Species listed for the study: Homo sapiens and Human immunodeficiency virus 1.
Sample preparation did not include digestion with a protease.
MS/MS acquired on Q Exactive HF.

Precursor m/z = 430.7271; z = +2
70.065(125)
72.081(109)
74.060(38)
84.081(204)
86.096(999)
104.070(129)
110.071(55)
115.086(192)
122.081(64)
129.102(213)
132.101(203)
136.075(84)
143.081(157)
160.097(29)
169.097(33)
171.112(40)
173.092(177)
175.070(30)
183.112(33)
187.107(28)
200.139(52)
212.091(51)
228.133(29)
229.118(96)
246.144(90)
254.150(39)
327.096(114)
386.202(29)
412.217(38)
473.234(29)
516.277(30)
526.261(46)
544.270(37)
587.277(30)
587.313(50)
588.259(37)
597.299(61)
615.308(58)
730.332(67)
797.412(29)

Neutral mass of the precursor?
A neutral mass of 859.440 Da follows from (m/z − 1.00728) × 2.

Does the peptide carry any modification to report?
No, none to report.

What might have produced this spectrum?
#1 AAKDGTANL - 0.99

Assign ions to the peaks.
132.101 (y1); 246.144 (y2); 143.081 (b2); 386.202 (b4); 544.270 (b6); 615.308 (b7); 228.133 (y2-H2O); 229.118 (y2-NH3); 254.150 (b3-NH3); 526.261 (b6-H2O); 597.299 (b7-H2O); 115.086 (a2); 516.277 (a6); 587.313 (a7); 173.092 (int. TA); 200.139 (int. AK); 74.060 (imm T); 84.081 (imm K-NH3); 86.096 (imm L/I)

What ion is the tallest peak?
m/z 86.096 is labelled imm L/I, which refers to the immonium ion of leucine or isoleucine.

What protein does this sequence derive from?
Zinc finger protein 518A (ZNF518A, Q6AHZ1, Homo sapiens), residues 476 to 484.

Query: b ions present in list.
b2, b4, b6 and b7.

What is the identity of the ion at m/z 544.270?
The ion observed at m/z 544.270 is b6. It represents the first 6 residues (AAKDGT), charge 1+.